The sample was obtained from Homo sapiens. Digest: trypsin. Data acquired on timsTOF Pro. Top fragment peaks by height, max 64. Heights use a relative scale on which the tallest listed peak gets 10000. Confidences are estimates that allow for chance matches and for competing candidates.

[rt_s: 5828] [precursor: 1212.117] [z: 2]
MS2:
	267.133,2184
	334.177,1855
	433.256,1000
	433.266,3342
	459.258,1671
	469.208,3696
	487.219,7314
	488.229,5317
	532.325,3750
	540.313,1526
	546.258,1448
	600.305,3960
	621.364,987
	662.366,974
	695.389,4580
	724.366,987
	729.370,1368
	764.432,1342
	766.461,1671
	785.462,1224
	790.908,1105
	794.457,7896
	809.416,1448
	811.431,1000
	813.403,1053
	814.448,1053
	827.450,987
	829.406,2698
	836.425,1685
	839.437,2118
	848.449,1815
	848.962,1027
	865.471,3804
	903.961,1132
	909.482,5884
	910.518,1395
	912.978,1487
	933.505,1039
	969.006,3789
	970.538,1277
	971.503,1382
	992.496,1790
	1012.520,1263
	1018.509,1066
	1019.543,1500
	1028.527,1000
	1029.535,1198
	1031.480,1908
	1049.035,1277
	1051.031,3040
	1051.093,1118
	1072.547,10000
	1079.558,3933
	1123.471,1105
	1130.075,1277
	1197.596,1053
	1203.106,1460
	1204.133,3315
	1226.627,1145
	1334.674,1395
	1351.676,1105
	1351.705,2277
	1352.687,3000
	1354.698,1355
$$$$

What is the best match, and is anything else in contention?
#1 HVPVVYVDYPGPASLTQIYGTF (confidence 0.99)

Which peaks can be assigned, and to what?
y2 267.133 | internal-IYG 334.177 | b4 433.256 | internal-PVVY 459.258 | y4-H2O 469.208 | y4 487.219 | b5 532.325 | y5 600.305 | b6 695.389 | a7 766.461 | b7 794.457 | y7 829.406 | b16-H2O++ 839.437 | b16++ 848.449 | b17-NH3++ 903.961 | b8 909.482 | b18++ 969.006 | y9 1029.535 | b9 1072.547 | y11 1197.596 | prec-H2O++ 1203.106 | b11 1226.627 | y13-NH3 1334.674 | y13 1351.676

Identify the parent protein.
Cytoplasmic dynein 1 heavy chain 1 (DYNC1H1, Q14204), residues 2730 to 2751.

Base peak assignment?
m/z 1072.547 is b9: the first 9 residues (HVPVVYVDY), charge 1+.

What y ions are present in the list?
y2, y4, y5, y7, y9, y11 and y13.

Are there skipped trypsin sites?
No, none.